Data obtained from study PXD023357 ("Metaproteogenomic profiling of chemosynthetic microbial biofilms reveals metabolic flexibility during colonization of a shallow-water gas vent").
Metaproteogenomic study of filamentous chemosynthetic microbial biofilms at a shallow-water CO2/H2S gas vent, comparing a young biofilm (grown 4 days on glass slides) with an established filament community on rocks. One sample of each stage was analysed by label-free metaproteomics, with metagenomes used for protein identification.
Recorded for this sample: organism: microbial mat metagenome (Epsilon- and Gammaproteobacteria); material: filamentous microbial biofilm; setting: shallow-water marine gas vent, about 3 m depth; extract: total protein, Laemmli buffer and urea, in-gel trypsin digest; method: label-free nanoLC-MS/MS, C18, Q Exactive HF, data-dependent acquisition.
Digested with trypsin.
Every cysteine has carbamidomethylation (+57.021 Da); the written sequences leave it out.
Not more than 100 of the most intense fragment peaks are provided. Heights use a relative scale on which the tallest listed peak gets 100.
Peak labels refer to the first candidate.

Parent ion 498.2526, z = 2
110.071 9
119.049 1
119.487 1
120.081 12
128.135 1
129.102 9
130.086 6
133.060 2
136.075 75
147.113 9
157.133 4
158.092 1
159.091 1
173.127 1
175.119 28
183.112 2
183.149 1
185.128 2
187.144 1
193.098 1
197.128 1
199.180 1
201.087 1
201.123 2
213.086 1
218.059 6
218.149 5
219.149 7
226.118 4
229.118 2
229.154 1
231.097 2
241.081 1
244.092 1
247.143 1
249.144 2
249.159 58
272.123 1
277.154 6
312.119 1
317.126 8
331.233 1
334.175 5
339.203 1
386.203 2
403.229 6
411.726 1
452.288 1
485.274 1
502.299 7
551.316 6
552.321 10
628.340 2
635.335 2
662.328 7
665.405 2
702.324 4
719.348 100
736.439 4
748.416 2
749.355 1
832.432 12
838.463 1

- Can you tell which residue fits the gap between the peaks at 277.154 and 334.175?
  The peaks are 57.021 apart, matching glycine (G) with residue mass 57.021.

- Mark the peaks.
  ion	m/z
y1	175.119
y3	403.229
y4	502.299
y5	662.328
y6	719.348
y7	832.432
b2	277.154
b3	334.175
y1-NH3	158.092
y3-NH3	386.203
y4-NH3	485.274
y6-NH3	702.324
a2	249.159
int. LD-CO	201.123
int. GC	218.059
int. LD	229.118
int. GCV	317.126
Y immonium	136.075

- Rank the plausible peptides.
  YIGCVLDR
Est. probability: 0.99

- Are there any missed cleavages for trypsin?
  Missed cleavages: none.

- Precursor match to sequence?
  m/z calculated: 498.2526. Resulting error: 0.0 ppm.

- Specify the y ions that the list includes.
  y1, y3, y4, y5, y6 and y7.